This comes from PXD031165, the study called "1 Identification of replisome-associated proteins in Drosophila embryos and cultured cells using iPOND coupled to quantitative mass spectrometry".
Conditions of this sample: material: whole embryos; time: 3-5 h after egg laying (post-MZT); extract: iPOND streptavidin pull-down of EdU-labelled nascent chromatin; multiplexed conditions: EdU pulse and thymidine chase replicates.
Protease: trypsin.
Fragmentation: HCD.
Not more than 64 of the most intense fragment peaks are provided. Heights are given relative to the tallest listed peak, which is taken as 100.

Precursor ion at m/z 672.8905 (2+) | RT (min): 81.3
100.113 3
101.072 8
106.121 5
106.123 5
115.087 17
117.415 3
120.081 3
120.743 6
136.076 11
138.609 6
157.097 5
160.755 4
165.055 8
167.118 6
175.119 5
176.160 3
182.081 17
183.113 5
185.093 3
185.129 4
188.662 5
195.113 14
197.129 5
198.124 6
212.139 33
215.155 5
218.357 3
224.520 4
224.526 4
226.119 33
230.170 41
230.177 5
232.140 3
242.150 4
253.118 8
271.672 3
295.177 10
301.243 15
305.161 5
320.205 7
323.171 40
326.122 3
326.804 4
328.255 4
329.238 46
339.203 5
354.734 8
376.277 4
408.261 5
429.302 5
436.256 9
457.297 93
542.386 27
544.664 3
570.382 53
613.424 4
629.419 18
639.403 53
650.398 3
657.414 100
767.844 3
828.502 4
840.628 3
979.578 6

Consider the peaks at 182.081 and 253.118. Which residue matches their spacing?
The gap amounts to 71.037; the matching residue is alanine (A) at residue mass 71.037.

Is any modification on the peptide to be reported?
Yes. Present: a TMT 6/10/11-plex tag on the N-terminus.

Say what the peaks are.
182.081 is y1 | 253.118 is y2 | 329.238 is b1 | 457.297 is b2 | 570.382 is b3 | 657.414 is b4 | 979.578 is b7 | 639.403 is b4-18 | 301.243 is a1 | 429.302 is a2 | 542.386 is a3 | 629.419 is a4 | 157.097 is int. SP-28 | 167.118 is int. PP-28 | 185.093 is int. SP | 185.129 is int. LA | 195.113 is int. PP | 198.124 is int. PQ-28 | 226.119 is int. PQ | 242.150 is int. QL | 323.171 is int. PPQ | 339.203 is int. PQL | 436.256 is int. PPQL | 101.072 is Q immonium | 136.076 is Y immonium | 230.170 is intact tag

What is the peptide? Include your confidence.
- [TMT6plex]-VQLSPPQLAY | 99%